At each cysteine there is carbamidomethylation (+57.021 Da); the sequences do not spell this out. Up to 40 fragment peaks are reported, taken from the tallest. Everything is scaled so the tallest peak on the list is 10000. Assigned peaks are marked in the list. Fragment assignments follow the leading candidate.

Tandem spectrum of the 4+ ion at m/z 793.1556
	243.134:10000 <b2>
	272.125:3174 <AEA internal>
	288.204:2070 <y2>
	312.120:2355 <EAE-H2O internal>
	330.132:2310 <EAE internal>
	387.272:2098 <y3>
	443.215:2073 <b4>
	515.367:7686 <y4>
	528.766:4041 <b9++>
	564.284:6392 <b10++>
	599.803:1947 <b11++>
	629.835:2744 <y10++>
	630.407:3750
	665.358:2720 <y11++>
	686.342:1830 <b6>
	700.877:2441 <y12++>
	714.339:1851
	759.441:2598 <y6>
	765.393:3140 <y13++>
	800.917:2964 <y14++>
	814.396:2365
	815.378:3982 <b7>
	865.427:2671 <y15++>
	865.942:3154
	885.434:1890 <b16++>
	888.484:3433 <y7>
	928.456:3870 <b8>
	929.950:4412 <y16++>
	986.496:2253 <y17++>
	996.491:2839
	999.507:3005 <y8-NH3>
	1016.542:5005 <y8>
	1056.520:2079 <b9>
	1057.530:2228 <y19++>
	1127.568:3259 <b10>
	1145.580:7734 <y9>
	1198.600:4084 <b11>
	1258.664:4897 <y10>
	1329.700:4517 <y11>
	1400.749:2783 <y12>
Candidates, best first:
1. LEAEKDELQAALEEAEAALEQEEN(deam)KVLR: 98%
PTMs: deamidation on N24 | Chemical formula: C134H221N35O53 | Error: +8.2 ppm | Matched intensity: 90% | Cleavages seen: 22 of 27 | Residues whose order the peaks leave open: L1-E2, A3-E4, K5-D6, E23-N24, L27-R28

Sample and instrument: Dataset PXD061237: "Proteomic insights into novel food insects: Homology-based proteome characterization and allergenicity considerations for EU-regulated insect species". Six edible insect species were profiled by nanoflow LC-MS/MS to build homology-based protein databases and detect allergens. The design compares species rather than treatments. Recorded for this sample: material: dried whole insect powder. Proteins were digested with trypsin. Measured on Q Exactive HF.